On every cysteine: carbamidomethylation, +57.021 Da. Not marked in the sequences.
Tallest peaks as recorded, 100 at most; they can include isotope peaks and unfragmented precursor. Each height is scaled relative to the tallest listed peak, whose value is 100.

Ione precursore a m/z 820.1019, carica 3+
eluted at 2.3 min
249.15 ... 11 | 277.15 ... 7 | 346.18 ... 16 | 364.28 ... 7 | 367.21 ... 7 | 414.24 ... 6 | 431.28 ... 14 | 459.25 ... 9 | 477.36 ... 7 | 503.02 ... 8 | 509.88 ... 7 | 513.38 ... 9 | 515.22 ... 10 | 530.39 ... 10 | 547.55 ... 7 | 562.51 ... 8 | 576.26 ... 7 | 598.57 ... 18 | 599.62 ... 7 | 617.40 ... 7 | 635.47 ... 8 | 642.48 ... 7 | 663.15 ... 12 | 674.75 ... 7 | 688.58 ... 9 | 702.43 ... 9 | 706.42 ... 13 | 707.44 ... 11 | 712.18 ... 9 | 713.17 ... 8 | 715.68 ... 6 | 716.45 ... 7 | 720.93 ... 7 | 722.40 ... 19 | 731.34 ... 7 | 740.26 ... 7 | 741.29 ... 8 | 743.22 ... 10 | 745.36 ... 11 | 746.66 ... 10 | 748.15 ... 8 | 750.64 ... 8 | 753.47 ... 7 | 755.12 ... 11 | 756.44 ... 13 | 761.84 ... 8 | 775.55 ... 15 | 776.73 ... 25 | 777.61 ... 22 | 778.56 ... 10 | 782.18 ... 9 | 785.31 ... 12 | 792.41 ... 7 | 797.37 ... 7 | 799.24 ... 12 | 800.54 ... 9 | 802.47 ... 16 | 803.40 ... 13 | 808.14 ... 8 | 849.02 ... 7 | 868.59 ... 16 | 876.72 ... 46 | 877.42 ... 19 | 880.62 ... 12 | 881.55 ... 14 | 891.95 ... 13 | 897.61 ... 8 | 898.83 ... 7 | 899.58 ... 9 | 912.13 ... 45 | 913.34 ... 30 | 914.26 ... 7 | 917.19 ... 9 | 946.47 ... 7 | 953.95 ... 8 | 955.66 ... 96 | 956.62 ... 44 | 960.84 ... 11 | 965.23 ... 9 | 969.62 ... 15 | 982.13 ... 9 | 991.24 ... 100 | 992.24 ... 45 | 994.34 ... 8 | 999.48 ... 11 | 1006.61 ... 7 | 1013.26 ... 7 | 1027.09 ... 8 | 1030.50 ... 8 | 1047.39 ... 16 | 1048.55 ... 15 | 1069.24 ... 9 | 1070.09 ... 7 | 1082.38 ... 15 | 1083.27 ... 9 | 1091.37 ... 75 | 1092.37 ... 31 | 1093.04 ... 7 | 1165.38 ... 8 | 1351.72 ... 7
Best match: LYSIASAQAEVESEVHITVGVVR as its M+1 isotope [85%]; other [15%]
Explained intensity: 37%; Bond coverage: 11 of 22; Residues whose order the peaks leave open: Q8-V11, S13-V15, H16-T18, V19-R23
Peak labels: 249.15 -> a2, 277.15 -> b2, 346.18 -> b3-H2O, 364.28 -> b3, 459.25 -> b4-H2O, 477.36 -> b4, 530.39 -> b5-H2O, 598.57 -> y11++, 617.40 -> b6-H2O, 635.47 -> b6, 663.15 -> y12++, 706.42 -> b7, 782.18 -> y22+++, 876.72 -> y16++, 880.62 -> y8, 912.13 -> y17++, 955.66 -> y18++, 965.23 -> b18++, 991.24 -> y19++, 1091.37 -> y21++

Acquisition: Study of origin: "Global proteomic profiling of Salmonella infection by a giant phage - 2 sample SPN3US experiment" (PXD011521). The protease used was trypsin. MS used: LTQ Orbitrap Velos. MS2 resolution: low (0.5 m/z tolerance).